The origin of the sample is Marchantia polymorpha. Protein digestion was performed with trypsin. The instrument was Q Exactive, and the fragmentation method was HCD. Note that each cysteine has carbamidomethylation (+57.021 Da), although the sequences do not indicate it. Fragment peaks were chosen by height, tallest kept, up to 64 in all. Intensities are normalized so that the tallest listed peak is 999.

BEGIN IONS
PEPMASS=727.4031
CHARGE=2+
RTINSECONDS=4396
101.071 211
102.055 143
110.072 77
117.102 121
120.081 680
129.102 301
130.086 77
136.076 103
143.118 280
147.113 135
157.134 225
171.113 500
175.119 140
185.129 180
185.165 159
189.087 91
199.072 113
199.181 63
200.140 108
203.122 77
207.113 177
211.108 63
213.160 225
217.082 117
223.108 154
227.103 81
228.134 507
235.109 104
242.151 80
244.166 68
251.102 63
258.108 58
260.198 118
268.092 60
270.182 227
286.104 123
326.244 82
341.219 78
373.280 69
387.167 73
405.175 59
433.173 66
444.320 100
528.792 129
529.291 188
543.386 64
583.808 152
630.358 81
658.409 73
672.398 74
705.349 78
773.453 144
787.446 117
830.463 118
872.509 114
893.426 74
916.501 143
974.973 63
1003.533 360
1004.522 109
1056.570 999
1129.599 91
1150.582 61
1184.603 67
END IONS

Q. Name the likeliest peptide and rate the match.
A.
1. AVVQPETVENVLR	99%

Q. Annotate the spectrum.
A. imm Q 101.071; imm E 102.055; a2 143.118; b2 171.113; y1 175.119; b3 270.182; y9^2 528.792; y10-H2O^2 583.808; y5 630.358; y9 1056.570
Probably mixed in: ESSFSEEDVALLK (2+), giving y1 147.113; b2 217.082; y2 260.198; y3 373.280; y4 444.320; y5 543.386; y6 658.409; y8 916.501; y9 1003.533